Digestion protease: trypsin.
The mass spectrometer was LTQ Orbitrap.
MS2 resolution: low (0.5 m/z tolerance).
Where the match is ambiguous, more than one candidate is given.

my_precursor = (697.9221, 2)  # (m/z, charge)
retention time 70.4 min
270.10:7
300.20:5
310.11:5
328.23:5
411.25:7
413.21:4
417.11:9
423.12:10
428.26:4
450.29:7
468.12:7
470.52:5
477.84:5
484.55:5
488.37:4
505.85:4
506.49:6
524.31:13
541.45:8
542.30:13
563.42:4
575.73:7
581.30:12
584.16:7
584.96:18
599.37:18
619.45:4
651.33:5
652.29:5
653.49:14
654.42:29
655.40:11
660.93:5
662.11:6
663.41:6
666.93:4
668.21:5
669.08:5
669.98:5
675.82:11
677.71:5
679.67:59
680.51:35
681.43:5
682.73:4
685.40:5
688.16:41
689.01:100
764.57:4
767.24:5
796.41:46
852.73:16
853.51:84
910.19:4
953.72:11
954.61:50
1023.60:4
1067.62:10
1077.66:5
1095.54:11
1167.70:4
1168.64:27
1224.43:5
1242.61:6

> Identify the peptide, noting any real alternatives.
IITLTGPTNAIFK(+6.02) [99%]

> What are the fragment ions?
689.01 = precursor-H2O++, 853.51 = y8, 954.61 = y9, 796.41 = y7, 1168.64 = y11, 584.96 = y11++, 599.37 = b6, 524.31 = b5-H2O, 542.30 = b5, 581.30 = b6-H2O or y5-NH3, 1095.54 = b11, 1067.62 = y10, 1242.61 = b12, 477.84 = y9++, 310.11 = b3-H2O, 328.23 = b3, 1077.66 = b11-H2O